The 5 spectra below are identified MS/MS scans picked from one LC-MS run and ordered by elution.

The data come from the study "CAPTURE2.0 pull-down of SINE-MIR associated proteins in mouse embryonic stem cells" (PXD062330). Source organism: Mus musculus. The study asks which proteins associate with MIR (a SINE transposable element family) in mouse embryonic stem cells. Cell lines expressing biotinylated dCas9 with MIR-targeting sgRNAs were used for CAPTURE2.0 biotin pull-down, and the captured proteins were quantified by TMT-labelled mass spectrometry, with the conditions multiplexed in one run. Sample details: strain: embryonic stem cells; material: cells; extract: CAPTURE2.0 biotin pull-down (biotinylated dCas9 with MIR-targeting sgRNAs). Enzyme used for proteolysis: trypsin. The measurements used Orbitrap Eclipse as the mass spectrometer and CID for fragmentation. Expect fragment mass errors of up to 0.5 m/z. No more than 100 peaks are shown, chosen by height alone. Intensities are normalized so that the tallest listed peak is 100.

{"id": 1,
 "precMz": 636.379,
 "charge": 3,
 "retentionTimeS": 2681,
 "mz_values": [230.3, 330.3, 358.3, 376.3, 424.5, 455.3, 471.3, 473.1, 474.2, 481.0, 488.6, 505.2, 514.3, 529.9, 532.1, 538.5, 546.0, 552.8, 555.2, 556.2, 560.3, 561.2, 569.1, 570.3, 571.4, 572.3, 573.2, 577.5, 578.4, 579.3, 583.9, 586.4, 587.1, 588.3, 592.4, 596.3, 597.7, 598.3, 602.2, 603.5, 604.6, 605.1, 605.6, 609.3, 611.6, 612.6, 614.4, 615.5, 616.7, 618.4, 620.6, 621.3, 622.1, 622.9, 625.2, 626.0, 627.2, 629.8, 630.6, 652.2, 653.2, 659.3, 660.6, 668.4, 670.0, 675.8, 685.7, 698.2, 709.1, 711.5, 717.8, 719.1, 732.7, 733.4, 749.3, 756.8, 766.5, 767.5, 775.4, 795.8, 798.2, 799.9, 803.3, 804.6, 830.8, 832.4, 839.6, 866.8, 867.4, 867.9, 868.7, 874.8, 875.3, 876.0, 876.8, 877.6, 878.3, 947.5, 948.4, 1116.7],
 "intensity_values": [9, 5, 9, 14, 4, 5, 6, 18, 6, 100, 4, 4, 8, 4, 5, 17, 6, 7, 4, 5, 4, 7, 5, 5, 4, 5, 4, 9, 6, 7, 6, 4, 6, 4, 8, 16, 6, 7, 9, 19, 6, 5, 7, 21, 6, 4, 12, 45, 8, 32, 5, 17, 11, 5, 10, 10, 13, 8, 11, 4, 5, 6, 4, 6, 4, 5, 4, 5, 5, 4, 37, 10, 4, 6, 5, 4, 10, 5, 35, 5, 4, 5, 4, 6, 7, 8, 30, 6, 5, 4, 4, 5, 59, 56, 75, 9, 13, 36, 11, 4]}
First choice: (tmt)-QLMTEDLNK(tmt)K(tmt) [0.99]
Calculated mass: 1906.1166 Da
Bond coverage: 7 of 9
Protein's organism: Mus musculus
Matched peaks:
330.3	a1
358.3	b1 or y1-H2O
376.3	y1
471.3	b2
481.0	y4 2+
538.5	y5 2+
602.2	b3
630.6	p-H2O 3+
719.1	y8 2+
733.4	y2
766.5	b9 2+ or y9-H2O 2+
775.4	y9 2+
832.4	b5
947.5	b6
948.4	b6 M+1

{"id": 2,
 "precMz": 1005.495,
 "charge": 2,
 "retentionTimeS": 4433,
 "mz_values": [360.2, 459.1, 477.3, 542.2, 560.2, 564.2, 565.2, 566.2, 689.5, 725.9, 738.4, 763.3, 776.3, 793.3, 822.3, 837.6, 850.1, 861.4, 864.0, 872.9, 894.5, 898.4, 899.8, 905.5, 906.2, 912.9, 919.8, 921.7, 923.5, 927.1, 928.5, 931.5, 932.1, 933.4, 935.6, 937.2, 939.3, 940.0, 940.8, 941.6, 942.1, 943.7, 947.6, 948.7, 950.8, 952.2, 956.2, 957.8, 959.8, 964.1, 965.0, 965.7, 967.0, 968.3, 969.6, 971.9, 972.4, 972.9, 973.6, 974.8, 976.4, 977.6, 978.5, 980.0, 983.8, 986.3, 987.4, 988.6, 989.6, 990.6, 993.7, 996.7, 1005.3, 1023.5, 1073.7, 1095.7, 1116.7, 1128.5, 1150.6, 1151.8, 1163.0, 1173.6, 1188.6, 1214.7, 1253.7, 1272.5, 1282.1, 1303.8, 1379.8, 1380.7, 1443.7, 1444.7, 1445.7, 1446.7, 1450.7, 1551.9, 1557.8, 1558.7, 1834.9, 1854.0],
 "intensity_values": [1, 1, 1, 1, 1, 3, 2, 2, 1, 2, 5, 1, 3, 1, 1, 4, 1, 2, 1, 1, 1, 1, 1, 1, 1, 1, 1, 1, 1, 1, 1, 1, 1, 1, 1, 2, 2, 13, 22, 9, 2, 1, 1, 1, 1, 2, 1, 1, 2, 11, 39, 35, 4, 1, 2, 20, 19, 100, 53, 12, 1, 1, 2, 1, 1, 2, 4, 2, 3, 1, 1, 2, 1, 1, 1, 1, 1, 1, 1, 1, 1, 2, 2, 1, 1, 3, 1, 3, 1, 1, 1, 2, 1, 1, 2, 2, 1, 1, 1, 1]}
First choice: (ac)-MDAVTFDDVHVNFTK(tmt) [0.90]
Calculated mass: 2008.9767 Da
Bond coverage: 5 of 14
Matched peaks:
738.4	y4
776.3	y11 2+
837.6	y5
861.4	y13 2+
1173.6	b10
1272.5	b11
1303.8	y9
1551.9	y11

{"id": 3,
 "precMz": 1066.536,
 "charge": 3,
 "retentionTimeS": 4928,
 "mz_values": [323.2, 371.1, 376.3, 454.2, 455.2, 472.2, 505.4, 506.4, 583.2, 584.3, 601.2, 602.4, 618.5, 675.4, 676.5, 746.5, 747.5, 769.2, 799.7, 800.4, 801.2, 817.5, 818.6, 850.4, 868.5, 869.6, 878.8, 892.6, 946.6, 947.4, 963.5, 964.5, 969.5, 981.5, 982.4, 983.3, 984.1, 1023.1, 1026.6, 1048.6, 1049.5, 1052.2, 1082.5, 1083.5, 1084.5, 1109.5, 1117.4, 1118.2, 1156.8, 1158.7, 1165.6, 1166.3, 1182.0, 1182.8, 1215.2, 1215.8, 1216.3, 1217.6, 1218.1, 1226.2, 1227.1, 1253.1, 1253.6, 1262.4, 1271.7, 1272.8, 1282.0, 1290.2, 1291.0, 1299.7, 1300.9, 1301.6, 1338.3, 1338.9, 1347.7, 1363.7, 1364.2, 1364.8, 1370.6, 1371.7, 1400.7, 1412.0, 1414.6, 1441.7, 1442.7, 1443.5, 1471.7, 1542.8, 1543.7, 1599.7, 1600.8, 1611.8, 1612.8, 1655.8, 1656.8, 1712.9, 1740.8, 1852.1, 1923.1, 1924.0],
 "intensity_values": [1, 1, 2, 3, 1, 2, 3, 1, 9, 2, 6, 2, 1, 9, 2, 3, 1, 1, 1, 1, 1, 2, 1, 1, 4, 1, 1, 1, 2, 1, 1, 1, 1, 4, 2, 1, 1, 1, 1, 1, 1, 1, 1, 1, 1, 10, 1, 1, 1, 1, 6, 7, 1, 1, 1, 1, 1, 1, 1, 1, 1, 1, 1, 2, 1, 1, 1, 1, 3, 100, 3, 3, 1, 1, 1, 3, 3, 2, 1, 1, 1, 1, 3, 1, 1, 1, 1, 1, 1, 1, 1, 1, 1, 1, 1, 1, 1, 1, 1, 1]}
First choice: (ac)-AEQTEPAVITPAMLEEEEQLEAAGLEK(tmt) [0.99]
Calculated mass: 3196.5900 Da
Bond coverage: 8 of 26
Protein's organism: Mus musculus
Matched peaks:
376.3	y1
454.2	b4-H2O
455.2	b4-H2O M+1
505.4	y2
506.4	y2 M+1
583.2	b5-H2O
584.3	b5-H2O M+1
601.2	b5
602.4	b5 M+1
675.4	y4
676.5	y4 M+1
746.5	y5
747.5	y5 M+1
868.5	b8
869.6	b8 M+1
981.5	b9
982.4	b9 M+1
1109.5	y18 2+
1165.6	y19 2+
1262.4	b23 2+
1299.7	y22 2+
1414.6	y24 2+

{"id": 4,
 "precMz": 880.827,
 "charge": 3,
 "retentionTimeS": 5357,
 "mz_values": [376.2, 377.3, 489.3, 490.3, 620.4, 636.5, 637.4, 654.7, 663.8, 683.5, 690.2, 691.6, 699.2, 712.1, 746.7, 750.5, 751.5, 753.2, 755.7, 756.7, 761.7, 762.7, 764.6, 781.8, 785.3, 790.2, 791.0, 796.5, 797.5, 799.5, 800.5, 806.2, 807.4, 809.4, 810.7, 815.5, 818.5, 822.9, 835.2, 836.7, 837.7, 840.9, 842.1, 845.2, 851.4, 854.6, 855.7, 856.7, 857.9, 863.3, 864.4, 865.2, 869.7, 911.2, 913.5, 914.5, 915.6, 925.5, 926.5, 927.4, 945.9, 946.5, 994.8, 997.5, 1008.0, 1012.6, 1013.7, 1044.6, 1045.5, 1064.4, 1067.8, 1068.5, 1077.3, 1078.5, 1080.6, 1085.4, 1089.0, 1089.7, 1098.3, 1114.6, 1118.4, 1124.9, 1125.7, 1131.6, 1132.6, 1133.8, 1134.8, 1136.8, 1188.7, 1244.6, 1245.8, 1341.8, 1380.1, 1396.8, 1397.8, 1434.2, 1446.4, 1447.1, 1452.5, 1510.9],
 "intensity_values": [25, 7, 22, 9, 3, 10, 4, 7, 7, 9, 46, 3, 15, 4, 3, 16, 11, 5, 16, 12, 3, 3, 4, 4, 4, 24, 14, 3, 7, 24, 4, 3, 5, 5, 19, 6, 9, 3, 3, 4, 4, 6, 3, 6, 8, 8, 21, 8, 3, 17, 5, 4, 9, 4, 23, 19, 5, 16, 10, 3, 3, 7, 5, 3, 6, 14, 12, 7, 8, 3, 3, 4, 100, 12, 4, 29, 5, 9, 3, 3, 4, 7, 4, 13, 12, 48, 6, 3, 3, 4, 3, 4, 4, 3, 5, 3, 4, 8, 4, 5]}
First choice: (tmt)-VILQLESPESALSMYNFLK(tmt) [0.99]
Calculated mass: 2639.4650 Da
Bond coverage: 12 of 18
Matched peaks:
376.2	y1
377.3	y1 M+1
489.3	y2
490.3	y2 M+1
636.5	y3
637.4	y3 M+1
683.5	b4
690.2	b11-H2O 2+
699.2	b11 2+
750.5	y4
755.7	b12 2+
790.2	b13-H2O 2+
796.5	b5
855.7	b14-H2O 2+
913.5	y5
925.5	b6
926.5	b6 M+1
945.9	b15 2+
1012.6	b7
1044.6	y6
1114.6	y7-NH3
1131.6	y7
1244.6	y8
1245.8	y8 M+1
1396.8	b11

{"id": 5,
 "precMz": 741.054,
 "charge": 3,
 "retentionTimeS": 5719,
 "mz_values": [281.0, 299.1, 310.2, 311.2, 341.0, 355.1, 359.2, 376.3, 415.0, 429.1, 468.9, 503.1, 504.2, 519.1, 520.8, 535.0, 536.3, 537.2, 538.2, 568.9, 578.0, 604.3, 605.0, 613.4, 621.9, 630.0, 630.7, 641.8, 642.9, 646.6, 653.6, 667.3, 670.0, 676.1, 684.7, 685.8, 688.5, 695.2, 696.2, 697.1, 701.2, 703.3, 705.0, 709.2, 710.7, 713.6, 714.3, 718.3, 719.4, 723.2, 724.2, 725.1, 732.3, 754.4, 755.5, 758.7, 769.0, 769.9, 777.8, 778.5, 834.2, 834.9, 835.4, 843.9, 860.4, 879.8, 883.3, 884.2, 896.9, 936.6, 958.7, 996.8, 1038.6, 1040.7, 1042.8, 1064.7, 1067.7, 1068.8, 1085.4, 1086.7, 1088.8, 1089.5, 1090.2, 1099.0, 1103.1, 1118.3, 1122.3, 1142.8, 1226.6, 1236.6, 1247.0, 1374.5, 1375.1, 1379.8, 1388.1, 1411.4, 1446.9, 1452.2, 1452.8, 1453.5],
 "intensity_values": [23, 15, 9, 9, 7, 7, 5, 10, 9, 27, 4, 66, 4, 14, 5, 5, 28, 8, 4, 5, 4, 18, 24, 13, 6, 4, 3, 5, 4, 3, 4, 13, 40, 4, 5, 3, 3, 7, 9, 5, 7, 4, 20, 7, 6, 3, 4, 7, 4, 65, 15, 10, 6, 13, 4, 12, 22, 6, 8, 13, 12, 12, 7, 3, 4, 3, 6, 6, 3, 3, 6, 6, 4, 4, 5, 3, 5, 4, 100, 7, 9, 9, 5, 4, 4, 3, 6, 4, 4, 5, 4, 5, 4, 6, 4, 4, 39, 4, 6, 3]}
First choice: (tmt)-M(ox)VVTFLMSALESMC(cam)K(tmt) [0.90]
Calculated mass: 2220.1432 Da
Bond coverage: 7 of 14
Matched peaks:
376.3	y1
536.3	y2
537.2	y2 M+1
604.3	b9-H2O 2+
613.4	b9 2+
667.3	y3
670.0	b10 2+
754.4	y4
755.5	y4 M+1
769.0	b12-H2O 2+
834.9	b13-H2O 2+ or b13-NH3 2+
883.3	y5
936.6	b6